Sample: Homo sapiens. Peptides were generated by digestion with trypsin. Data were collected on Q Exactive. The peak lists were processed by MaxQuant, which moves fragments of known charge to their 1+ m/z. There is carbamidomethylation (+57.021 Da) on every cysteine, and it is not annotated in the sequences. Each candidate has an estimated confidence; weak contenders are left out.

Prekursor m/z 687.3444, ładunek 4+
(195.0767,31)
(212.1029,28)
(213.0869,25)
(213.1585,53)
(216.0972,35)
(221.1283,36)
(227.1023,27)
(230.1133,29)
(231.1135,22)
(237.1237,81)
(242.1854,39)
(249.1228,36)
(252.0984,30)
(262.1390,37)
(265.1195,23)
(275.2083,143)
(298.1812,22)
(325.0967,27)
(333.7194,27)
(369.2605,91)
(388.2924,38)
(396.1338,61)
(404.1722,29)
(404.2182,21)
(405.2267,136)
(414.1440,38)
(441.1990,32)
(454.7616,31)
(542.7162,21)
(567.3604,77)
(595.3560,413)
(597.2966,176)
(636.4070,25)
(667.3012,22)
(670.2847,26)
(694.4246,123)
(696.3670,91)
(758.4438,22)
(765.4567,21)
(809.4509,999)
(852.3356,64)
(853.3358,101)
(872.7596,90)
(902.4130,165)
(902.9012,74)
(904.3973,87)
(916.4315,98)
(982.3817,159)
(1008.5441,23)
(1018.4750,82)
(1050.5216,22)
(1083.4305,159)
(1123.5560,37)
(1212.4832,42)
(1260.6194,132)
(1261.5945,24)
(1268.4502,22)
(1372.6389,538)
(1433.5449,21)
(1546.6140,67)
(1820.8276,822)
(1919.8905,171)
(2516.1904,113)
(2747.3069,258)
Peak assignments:
| m/z | ion |
|---|---|
| 696.37 | y6 |
| 809.45 | y7 +I |
| 405.23 | y7²⁺ |
| 454.76 | y8²⁺ +V |
| 902.41 | b8 |
First choice: NSIAMQEQM[Oxidation]LACKGFLVIGYSLEK
Confidence: 50%
Could also be: NSIAM[Oxidation]QEQMLACKGFLVIGYSLEK (10%)
Observed mass: 2745.348 Da